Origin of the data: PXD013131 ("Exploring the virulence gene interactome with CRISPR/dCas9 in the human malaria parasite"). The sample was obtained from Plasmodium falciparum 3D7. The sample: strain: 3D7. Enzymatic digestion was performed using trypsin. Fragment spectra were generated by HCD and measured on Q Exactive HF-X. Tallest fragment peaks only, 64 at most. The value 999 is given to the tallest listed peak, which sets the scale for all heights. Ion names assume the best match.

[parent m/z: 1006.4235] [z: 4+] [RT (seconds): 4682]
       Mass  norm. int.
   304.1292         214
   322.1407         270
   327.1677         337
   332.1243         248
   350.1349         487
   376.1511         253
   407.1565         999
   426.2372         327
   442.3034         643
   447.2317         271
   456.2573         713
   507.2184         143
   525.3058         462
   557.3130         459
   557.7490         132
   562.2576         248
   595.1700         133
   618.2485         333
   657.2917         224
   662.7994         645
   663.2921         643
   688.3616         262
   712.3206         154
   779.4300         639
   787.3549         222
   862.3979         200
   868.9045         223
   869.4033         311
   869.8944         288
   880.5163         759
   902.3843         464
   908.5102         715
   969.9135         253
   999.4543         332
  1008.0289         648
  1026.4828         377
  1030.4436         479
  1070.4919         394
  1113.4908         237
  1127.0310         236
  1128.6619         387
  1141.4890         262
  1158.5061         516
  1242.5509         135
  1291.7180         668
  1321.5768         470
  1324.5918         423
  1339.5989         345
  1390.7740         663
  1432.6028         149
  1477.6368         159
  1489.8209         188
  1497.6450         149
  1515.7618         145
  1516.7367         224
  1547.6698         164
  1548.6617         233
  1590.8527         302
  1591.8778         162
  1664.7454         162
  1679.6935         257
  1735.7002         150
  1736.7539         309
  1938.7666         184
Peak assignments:
| m/z | ion |
|---|---|
| 456.2573 | y4 |
| 557.3130 | y5 |
| 787.3549 | y7 |
| 902.3843 | y8 |
| 1030.4436 | y9 |
| 1158.5061 | y10 |
| 1321.5768 | y11 |
| 969.9135 | y16(2+) |
| 350.1349 | b3 |
| 407.1565 | b4 |
| 507.2184 | y9-17(2+) |
| 1141.4890 | y10-17 |
| 1432.6028 | y12-17 |
| 332.1243 | b3-18 |
| 322.1407 | a3 |
| 376.1511 | int PYD |
| 618.2485 | int PYDNQ |
Candidates: {"(ac)-GSYGMDVDDAYLHQGQYAAPYDNQYQQDDDTPSPR": "90%"}
Modified residues: acetylation on the N-terminus
Elemental formula: C172H240N46O65S
Matched intensity: 30%
Bonds covered: 10 of 34
Residues the ladder does not order: G1-Y3, M5-A19, P20-Q24, P32-R35